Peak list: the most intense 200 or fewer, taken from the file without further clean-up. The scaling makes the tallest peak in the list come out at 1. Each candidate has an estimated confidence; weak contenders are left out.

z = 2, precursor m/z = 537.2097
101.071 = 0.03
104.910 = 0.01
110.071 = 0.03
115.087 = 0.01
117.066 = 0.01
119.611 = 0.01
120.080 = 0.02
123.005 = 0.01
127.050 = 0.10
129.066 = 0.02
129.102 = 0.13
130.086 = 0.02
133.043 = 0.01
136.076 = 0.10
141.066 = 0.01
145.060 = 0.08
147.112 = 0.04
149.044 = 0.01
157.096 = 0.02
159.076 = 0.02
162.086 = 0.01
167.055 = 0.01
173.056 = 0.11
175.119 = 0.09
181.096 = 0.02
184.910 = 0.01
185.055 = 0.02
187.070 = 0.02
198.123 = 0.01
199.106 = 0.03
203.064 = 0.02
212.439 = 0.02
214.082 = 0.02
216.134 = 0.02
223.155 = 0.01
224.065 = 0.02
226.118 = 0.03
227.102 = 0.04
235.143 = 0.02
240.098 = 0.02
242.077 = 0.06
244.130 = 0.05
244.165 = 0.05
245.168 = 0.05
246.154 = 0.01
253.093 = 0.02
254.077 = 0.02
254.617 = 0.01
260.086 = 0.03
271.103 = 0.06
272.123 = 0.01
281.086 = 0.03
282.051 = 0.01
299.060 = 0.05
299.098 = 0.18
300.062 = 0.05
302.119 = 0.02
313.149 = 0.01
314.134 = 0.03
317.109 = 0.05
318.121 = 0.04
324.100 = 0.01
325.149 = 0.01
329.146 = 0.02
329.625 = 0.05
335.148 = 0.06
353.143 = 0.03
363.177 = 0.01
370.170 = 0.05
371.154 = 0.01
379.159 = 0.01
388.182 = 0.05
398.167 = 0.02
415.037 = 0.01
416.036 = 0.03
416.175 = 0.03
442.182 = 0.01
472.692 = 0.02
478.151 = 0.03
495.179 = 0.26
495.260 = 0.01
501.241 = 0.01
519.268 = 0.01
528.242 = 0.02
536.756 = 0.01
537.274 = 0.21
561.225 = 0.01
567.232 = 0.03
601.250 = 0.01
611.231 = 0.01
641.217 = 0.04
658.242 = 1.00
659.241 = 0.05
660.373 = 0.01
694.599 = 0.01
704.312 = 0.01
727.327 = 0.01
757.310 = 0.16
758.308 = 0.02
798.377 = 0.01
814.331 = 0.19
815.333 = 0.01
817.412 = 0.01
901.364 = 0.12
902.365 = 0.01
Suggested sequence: GDSGVYC(+57.02)C(+57.02)R (very high, 99%)
Molecular formula: C41H64N14O16S2
Monoisotopic mass: 1072.4066 Da
Share of listed intensity explained: 66%
Backbone bonds with an ion: 7 of 8
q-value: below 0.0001
Protein match: T-cell immunoglobulin and mucin domain-containing protein 4 (Timd4, Q6U7R4)
Location: 105-113
Protein's organism: Mus musculus
Peak annotations:
mz,ion
175.119,y_1
335.148,y_2
495.179,y_3
658.242,y_4
329.625,y_4^2+
757.310,y_5
379.159,y_5^2+
814.331,y_6
901.364,y_7
173.056,b_2
260.086,b_3
317.109,b_4
416.175,b_5
318.121,y_2-NH3
478.151,y_3-NH3
641.217,y_4-NH3
442.182,y_7-H2O^2+
242.077,b_3-H2O
299.098,b_4-H2O
398.167,b_5-H2O
561.225,b_6-H2O
145.060,a_2
388.182,a_5
129.102,internal GV-CO
157.096,internal GV
185.055,internal DS-H2O
203.064,internal DS
226.118,internal SGV-H2O
244.130,internal SGV
324.100,internal YC(+57.02)
133.043,imm. C(cam)
136.076,imm. Y
659.241,y_4 13C
758.308,y_5 13C
815.333,y_6 13C
902.365,y_7 13C

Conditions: Material from Mus musculus was analysed. Sample details: genotype: wild type; material: spleen; extract: integral membrane fraction (carbonate-extracted); time: adult. The proteins had been digested by trypsin.